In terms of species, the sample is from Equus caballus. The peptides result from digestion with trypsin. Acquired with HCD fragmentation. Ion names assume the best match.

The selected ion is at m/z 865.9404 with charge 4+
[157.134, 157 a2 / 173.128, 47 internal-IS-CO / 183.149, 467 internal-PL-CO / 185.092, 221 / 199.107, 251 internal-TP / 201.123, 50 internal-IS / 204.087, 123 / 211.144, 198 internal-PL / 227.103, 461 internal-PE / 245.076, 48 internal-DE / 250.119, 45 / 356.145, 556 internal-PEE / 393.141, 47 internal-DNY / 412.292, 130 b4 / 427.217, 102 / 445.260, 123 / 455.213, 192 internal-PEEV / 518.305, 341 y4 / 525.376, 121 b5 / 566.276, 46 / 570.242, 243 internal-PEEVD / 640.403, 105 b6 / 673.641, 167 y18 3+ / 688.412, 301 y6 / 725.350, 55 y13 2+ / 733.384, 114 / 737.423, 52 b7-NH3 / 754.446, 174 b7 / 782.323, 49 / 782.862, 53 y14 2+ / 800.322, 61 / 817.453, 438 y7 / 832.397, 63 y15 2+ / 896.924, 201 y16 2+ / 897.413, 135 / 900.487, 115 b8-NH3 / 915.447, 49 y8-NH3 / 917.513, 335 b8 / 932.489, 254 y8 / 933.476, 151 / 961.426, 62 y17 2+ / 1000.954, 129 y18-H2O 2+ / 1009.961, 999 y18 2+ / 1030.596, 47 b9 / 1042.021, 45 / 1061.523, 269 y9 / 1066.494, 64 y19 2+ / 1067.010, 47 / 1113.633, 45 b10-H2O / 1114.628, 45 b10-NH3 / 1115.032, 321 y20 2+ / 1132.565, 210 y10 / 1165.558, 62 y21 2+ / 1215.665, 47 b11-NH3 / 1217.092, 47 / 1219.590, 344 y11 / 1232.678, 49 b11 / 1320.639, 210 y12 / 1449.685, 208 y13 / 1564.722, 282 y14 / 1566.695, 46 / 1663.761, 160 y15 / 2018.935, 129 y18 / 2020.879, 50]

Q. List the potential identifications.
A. ALKVLDNYLTTPLPEEVDETSAEDEGISQRK
Confidence in the match: 0.99

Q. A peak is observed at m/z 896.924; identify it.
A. That's y16 2+ at m/z 896.924, in other words the last 16 residues (EVDETSAEDEGISQRK), charge 2+.

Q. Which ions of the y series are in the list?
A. y4, y6, y7, y8, y9, y10, y11, y12, y13, y14, y15, y16, y17, y18, y19, y20 and y21.

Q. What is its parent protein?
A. Chloride intracellular channel protein 1 (CLIC1, F6ZHQ5), residues 136 to 166.

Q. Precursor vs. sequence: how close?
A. The m/z should be 865.9387 in theory, so the error is +2.0 ppm.